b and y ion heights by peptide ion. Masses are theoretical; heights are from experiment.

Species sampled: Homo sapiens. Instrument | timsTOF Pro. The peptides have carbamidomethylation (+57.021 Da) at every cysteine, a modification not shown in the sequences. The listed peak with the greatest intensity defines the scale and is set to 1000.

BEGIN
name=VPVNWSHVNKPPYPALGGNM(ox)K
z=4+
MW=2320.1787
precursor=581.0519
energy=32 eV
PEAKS
402.208 1000 y8(2+)
522.234 863 y5
532.266 847 y10(2+)
596.319 677 b5
635.318 613 y6
701.861 814 y13(2+)
706.355 557 y7
803.408 693 y8
820.410 444 b7
966.471 339 y9
1063.524 589 y10
END

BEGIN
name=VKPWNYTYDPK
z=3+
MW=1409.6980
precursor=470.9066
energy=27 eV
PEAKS
244.166 1000 y2
522.256 195 y4
623.304 366 y5
625.346 313 b5
786.367 553 y6
900.410 240 y7
1086.489 114 y8
END

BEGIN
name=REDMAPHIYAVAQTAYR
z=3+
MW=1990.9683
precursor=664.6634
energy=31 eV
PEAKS
419.187 1000 b7(2+)
510.267 533 y4
532.218 671 b4
557.261 708 b9(2+)
603.255 547 b5
638.326 599 y5
695.367 978 y12(2+)
709.363 671 y6
808.431 489 y7
837.367 336 b7
879.468 88 y8
1042.532 292 y9
1283.620 723 b11
1292.675 307 y11
END

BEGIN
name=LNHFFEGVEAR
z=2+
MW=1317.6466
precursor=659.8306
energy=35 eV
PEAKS
365.193 1000 b3
531.289 517 y5
660.331 920 y6
807.400 537 y7
954.468 437 y8
1091.527 132 y9
END

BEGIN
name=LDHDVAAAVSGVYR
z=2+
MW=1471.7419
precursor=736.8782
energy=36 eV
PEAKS
366.177 1000 b3
437.251 546 y3
481.204 721 b4
494.272 388 y4
580.273 361 b5
581.304 601 y5
680.373 530 y6
722.347 454 b7
751.410 377 y7
793.384 240 b8
822.447 186 y8
893.484 317 y9
992.552 366 y10
1036.506 355 b11
1107.579 465 y11
END

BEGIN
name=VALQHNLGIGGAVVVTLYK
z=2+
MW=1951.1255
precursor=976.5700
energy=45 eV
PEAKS
284.197 277 b3
310.176 181 y2
412.255 423 b4
423.260 368 y3
524.308 252 y4
549.314 197 b5
623.376 232 y5
663.357 239 b6
722.445 545 y6
776.441 1000 b7
821.513 239 y7
833.463 206 b8
892.550 206 y8
946.547 355 b9
949.572 345 y9
1006.593 606 y10
1060.590 74 b11
1119.677 329 y11
1131.627 161 b12
1176.699 223 y12
1230.695 213 b13
1289.783 223 y13
1428.832 277 b15
1540.885 245 y15
END

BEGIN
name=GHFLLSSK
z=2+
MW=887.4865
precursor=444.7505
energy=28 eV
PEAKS
234.145 933 y2
321.177 410 y3
342.156 672 b3
434.261 821 y4
455.240 694 b4
547.345 388 y5
694.413 1000 y6
END

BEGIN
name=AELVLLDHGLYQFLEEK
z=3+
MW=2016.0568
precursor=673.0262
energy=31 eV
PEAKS
314.171 876 b3
405.198 697 y3
632.322 441 y10(2+)
665.350 497 y5
746.378 738 y12(2+)
793.409 621 y6
802.920 779 y13(2+)
852.454 1000 y14(2+)
908.996 731 y15(2+)
956.472 228 y7
1126.578 145 y9
END

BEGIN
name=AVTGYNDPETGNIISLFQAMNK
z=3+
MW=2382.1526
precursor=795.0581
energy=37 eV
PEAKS
329.182 860 b4
463.233 728 y4
526.284 809 y9(2+)
591.292 919 y5
606.288 228 b6
721.315 294 b7
738.360 735 y6
851.444 368 y7
938.476 1000 y8
947.411 559 b9
1048.458 809 b10
1051.560 412 y9
1105.480 493 b11
1164.645 316 y10
1219.523 287 b12
1335.709 448 y12
1436.757 463 y13
END

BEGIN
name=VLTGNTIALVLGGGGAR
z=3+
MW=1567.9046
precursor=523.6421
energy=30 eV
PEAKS
294.167 226 y7(2+)
303.178 211 y3
417.220 217 y5
474.242 1000 y6
485.272 135 b5
586.320 158 b6
587.326 206 y7
686.394 172 y8
699.404 162 b7
770.441 121 b8
799.478 270 y9
870.516 121 y10
883.525 107 b9
982.593 71 b10
983.600 85 y11
END

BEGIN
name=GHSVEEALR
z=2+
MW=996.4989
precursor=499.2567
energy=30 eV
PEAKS
282.120 261 b3
359.240 348 y3
488.283 193 y4
510.231 204 b5
617.325 166 y5
710.310 115 b7
716.394 397 y6
803.426 1000 y7
END

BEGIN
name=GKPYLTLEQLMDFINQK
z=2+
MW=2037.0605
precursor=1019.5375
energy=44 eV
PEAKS
559.324 1000 b5
649.367 724 y5
764.394 414 y6
773.456 644 b7
1143.641 287 b10
1536.777 977 b13
END

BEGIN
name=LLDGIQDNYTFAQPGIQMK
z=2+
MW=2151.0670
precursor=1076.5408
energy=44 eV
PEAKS
406.212 500 y3
512.308 634 b5
640.366 776 b6
673.370 1000 y6
755.393 791 b7
801.429 575 y7
869.436 425 b8
872.466 157 y8
1019.534 440 y9
1032.500 209 b9
1120.582 425 y10
1133.547 97 b10
1351.653 410 b12
1397.688 672 y12
1479.711 455 b13
1512.715 261 y13
END